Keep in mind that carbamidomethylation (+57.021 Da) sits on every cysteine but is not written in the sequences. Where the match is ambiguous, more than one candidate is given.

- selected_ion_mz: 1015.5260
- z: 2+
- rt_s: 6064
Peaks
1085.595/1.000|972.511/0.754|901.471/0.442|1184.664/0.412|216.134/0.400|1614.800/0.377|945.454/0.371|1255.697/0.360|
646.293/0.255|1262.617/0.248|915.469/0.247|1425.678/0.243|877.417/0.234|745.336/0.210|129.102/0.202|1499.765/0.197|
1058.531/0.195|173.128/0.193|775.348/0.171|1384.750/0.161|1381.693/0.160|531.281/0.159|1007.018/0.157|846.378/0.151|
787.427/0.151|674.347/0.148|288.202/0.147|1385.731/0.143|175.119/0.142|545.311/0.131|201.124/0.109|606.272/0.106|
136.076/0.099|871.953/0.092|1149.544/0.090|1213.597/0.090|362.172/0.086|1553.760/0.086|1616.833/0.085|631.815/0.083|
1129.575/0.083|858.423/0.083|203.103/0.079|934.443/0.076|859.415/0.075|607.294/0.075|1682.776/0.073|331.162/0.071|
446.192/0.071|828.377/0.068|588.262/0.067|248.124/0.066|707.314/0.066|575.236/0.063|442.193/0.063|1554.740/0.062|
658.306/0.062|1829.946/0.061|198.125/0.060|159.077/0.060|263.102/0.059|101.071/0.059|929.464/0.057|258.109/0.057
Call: TVSKDDEAVLANLEQELR - 0.99
Elemental formula: C85H144N24O33
Monoisotopic mass: 2029.0328 Da
Precursor error: +2.3 ppm
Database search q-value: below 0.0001
Measured neutral mass: 2029.037 Da
Order not shown by the fragments: T1-V2, Q15-E16
Matched peaks:
101.071,imm(Q)
173.128,a2
175.119,y1
198.125,int(SK-H2O)
201.124,b2
216.134,int(SK)
258.109,int(EQ)
288.202,y2
331.162,int(SKD)
531.281,b5
545.311,y4
646.293,b6
674.347,y5
775.348,b7
787.427,y6
828.377,b8-H2O
846.378,b8
871.953,y15^2+
901.471,y7
915.469,y16^2+
945.454,b9
972.511,y8
1007.018,p-NH3^2+
1058.531,b10
1085.595,y9
1129.575,b11
1184.664,y10
1255.697,y11
1384.750,y12
1499.765,y13
1614.800,y14
1829.946,y16
Further peaks fit a co-eluting peptide: HGFTYTGIGTNLYQETTGA (2+), giving y3 248.124, y6 606.272, b6 707.314, b8 877.417, b9 934.443, b12 1262.617, b13 1425.678, b15 1682.776

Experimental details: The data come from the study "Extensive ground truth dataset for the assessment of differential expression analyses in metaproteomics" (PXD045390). Proteins were digested with trypsin. MS2 spectra: HCD, acquired on Orbitrap Exploris 480.